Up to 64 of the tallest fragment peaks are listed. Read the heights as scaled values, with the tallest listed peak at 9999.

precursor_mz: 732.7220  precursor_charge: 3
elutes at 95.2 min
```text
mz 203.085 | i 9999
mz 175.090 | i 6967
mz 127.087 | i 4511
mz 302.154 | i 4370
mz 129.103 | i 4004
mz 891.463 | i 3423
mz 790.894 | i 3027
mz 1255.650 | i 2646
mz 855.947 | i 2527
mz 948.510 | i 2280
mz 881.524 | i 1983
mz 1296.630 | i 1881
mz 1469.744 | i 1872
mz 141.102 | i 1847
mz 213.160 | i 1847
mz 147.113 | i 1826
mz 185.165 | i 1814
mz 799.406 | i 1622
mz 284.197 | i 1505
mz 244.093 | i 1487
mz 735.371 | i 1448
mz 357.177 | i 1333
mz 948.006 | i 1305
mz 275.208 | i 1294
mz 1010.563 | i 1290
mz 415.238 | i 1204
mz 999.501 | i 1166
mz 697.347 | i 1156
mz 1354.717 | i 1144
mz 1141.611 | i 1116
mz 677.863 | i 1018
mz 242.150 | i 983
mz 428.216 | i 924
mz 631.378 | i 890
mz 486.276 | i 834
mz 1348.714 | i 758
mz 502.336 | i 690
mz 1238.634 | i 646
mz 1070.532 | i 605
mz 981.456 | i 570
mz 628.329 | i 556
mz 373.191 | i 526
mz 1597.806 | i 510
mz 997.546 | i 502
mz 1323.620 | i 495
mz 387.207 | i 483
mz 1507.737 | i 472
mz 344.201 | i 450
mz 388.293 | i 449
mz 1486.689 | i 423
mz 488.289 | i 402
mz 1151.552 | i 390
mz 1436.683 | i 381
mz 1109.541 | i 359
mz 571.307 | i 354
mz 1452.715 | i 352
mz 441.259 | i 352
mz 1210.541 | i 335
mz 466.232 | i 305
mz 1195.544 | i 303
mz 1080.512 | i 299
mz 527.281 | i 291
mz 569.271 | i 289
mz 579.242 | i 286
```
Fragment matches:
147.113 → y1
275.208 → y2
388.293 → y3
502.336 → y4
631.378 → y5
881.524 → y7
1010.563 → y8
1141.611 → y9
571.307 → y9 2+
1255.650 → y10
628.329 → y10 2+
1354.717 → y11
677.863 → y11 2+
1469.744 → y12
735.371 → y12 2+
1597.806 → y13
799.406 → y13 2+
855.947 → y14 2+
891.463 → y15 2+
948.006 → y16 2+
997.546 → y17 2+
203.085 → b2
302.154 → b3
415.238 → b4
486.276 → b5
129.103 → y1-H2O
790.894 → y13-NH3 2+
175.090 → a2
185.165 → internal-VL-CO
213.160 → internal-VL
242.150 → internal-LQ
244.093 → internal-QD
284.197 → internal-VLA
344.201 → internal-MVL
357.177 → internal-LQD
428.216 → internal-ALQD
948.510 → y16 2+ 13C
Sequence: AMVLALQDVNMEHLENLKK, almost certain, 99%
Molecular formula: C95H162N26O29S2
Monoisotopic mass: 2195.1442 Da
Precursor mass error: -0.0 ppm
Intensity explained: 78%
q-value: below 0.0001
From protein: RecQ-mediated genome instability protein 1 (RMI1, Q9H9A7)
Neutral mass: 2195.144 Da
Order taken from the database: A1-M2, H13-L14

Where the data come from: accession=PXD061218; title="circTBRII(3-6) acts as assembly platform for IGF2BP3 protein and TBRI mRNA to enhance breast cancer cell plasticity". Species sampled: Homo sapiens. Experimental condition: strain: MDA-MB-231; material: cell lysate; extract: RNA pull-down with biotinylated antisense probe, on-bead tryptic digest. Peptides were produced with trypsin as the protease. Instrument and fragmentation method: Orbitrap Exploris 480, HCD.